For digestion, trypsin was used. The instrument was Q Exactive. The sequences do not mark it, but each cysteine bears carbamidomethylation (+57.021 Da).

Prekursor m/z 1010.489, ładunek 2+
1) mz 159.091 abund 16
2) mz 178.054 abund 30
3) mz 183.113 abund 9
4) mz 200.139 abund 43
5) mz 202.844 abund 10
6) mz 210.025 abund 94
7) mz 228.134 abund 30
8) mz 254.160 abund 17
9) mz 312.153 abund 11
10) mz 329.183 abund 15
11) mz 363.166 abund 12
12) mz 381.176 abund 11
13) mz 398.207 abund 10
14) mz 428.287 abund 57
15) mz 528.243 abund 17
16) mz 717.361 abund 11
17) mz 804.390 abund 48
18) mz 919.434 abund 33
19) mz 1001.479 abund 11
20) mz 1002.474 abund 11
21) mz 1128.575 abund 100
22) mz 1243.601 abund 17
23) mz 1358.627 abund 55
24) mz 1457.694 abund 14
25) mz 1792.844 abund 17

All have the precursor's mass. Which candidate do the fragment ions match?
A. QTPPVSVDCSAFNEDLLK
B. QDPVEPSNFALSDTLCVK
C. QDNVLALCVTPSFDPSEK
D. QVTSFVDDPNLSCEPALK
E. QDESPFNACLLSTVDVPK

Select D (QVTSFVDDPNLSCEPALK). b and y ions with a match: 0 for A, 0 for B, 0 for C, 10 for D and 0 for E.

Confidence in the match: confident, 99%
Fragment annotation: a2 200.139, b2 228.134, b3-NH3 312.153, b3 329.183, b4-H2O 398.207, y4 428.287, y6 717.361, y7 804.390, p-H2O++ 1001.479, y10 1128.575, y11 1243.601, y12 1358.627, y13 1457.694, y16 1792.844